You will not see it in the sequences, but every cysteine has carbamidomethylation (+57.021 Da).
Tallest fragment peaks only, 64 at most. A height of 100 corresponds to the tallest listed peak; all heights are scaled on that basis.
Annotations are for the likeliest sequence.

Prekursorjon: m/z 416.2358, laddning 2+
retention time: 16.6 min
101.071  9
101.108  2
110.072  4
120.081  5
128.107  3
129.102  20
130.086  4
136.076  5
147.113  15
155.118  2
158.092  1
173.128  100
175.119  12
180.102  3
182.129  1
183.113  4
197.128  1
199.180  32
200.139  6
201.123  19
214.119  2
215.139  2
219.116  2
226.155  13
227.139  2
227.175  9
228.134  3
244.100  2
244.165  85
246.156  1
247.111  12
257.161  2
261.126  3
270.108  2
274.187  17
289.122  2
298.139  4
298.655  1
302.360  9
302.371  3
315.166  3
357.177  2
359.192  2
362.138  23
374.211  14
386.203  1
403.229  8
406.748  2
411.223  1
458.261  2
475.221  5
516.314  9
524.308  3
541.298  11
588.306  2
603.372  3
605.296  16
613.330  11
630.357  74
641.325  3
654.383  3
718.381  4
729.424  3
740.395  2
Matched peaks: y1 (147.113) | y2 (244.165) | y3 (359.192) | y4 (458.261) | y5 (605.296) | y6 (718.381) | b2 (227.175) | b3 (374.211) | b5 (588.306) | y1-H2O (129.102) | y1-NH3 (130.086) | y2-H2O (226.155) | y2-NH3 (227.139) | y5-CH4SO (541.298) | y6-CH4SO (654.383) | b5-CH4SO (524.308) | a2 (199.180) | M[+15.9949]VD internal (362.138) | IM[+15.9949]VD internal (475.221) | K immonium (101.108)
Shortlist:
1) LIM[+15.9949]VDPK - 99%
Molecular formula: C37H66N8O11S; Theoretical neutral mass: 830.4572 Da; Precursor error: -0.2 ppm; Cleavages seen: 6 of 6; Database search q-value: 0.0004; Observed mass: 830.457 Da; Order taken from the database: none

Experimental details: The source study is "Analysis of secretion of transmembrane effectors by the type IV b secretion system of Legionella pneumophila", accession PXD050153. The sample under study is from Legionella pneumophila. Proteins were subjected to digestion with trypsin. For these measurements the instrument was Q Exactive and fragmentation was done by HCD.